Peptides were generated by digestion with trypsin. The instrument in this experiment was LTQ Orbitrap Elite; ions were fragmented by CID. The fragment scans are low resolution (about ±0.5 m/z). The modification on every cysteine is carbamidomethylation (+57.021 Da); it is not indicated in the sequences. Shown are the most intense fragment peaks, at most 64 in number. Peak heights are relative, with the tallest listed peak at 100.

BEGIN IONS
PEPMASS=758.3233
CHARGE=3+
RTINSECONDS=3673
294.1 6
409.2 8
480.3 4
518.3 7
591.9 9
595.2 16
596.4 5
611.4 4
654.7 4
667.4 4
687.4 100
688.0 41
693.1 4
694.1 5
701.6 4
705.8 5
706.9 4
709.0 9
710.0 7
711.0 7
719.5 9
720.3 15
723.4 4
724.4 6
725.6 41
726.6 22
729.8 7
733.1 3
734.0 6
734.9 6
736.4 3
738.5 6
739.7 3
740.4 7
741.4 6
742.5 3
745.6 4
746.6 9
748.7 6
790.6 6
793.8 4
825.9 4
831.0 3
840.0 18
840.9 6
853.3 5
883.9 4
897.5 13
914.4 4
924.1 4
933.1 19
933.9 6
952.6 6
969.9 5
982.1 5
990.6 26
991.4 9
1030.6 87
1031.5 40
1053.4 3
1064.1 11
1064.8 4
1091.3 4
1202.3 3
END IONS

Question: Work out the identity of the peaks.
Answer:
294.1,y2 +FK
409.2,y3 +D
480.3,y4 +A
1091.3,y9
667.4,y11++ +LE
853.3,b7
1053.4,b9 +SL
591.9,b10++ +E
897.5,b15++
933.1,b16++ +A
990.6,b17++ +D
1064.1,b18++ +F
883.9,b16-H3PO4++
595.2,y5 or b5
840.0,y14++ or b14++
725.6,prec-H3PO4+++

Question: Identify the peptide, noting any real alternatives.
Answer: RNVPQEESLEDS[Phospho]DVDADFK (confidence 95%)